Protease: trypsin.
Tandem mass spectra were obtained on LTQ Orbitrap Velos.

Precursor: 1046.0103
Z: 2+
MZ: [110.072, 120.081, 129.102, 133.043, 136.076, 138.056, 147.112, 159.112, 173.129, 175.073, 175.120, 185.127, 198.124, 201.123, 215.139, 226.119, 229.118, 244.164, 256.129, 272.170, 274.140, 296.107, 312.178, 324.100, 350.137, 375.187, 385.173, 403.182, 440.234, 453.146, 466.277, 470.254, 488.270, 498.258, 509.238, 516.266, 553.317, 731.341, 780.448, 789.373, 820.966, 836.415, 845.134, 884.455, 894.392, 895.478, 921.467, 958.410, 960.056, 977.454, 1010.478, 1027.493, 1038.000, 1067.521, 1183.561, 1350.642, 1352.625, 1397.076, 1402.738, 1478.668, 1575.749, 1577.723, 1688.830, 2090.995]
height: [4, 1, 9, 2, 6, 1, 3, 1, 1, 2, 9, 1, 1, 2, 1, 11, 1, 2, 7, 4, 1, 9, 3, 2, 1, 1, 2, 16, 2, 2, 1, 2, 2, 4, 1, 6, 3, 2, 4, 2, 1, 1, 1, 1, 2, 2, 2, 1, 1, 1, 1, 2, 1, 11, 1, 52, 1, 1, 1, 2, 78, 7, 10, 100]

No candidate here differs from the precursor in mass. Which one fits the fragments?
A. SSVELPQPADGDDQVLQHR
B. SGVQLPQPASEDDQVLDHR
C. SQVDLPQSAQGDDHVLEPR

The answer is A. Ion types: b and y; matched: 14 for A, 2 for B and 5 for C.

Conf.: 0.99
Identified fragments:
immonium H 110.07
b2 175.07
y1 175.12
internal-PQ-CO 198.12
internal-VE-CO 201.12
internal-PQ 226.12
internal-VE 229.12
b3-H2O 256.13
b3 274.14
y2 312.18
a4 375.19
b4-H2O 385.17
b4 403.18
y3 440.23
a5 488.27
b5-H2O 498.26
internal-PQPAD 509.24
b5 516.27
y4 553.32
y13-NH3(2+) 731.34
y6 780.45
y15-NH3(2+) 836.42
y7 895.48
y9 1067.52
y12 1350.64
y14 1575.75
y15 1688.83
parent 2091.00